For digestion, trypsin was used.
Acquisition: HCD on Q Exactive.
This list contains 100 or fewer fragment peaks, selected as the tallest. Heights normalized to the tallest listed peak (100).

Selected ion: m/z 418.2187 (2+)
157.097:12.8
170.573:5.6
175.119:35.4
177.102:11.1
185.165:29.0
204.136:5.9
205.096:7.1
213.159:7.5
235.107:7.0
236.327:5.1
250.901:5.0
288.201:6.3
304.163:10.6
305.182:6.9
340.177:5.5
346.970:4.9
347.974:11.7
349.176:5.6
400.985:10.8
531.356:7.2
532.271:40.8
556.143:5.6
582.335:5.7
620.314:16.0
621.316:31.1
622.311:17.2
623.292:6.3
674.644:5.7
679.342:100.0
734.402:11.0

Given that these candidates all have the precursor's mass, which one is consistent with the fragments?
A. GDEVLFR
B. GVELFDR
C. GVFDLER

C.

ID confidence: 95%
Annotated peaks:
y1: 175.119
y5: 679.342
y5(2+): 340.177
b2: 157.097
b3: 304.163
b5: 532.271